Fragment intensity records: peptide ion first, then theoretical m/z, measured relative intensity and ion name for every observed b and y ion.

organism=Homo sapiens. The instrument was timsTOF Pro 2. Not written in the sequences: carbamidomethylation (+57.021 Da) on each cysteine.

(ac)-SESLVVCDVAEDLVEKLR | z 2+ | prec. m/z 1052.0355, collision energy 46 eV
{459.209, 999}[b4]  {558.277, 793}[b5]  {1446.726, 783}[y12]  {657.345, 587}[b6]  {1286.695, 556}[y11]  {1072.600, 433}[y9]  {644.409, 391}[y5]  {1644.863, 381}[y14]
{1001.563, 371}[y8]  {817.376, 350}[b7]  {346.124, 268}[b3]  {872.520, 258}[y7]  {1545.794, 216}[y13]  {416.298, 144}[y3]  {545.341, 124}[y4]  {1102.509, 113}[b10]
{1171.668, 103}[y10]

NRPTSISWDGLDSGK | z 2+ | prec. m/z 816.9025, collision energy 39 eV
{291.166, 999}[y3]  {271.151, 823}[b2]  {556.284, 746}[b5]  {1114.528, 626}[b10]  {1227.612, 582}[b11]  {1057.506, 549}[b9]  {1342.639, 549}[b12]  {406.193, 516}[y4]
{756.400, 483}[b7]  {1362.654, 373}[y13]  {964.437, 351}[y9]  {877.405, 340}[y8]  {576.299, 241}[y6]  {691.326, 230}[y7]  {669.368, 154}[b6]  {1164.553, 143}[y11]
{1486.692, 132}[b14]

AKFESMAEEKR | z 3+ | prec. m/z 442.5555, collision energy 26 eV
{632.336, 999}[y5]  {561.299, 837}[y4]  {316.672, 829}[y5^2]  {563.763, 589}[y9^2]  {850.409, 496}[y7]  {382.192, 418}[y6^2]  {490.229, 387}[y8^2]  {563.282, 380}[b5]
{627.811, 325}[y10^2]  {763.377, 310}[y6]  {476.250, 294}[b4]  {303.214, 232}[y2]  {432.257, 194}[y3]  {1126.520, 186}[y9]  {425.708, 170}[y7^2]  {694.323, 108}[b6]
{383.184, 85}[b7^2]  {979.451, 85}[y8]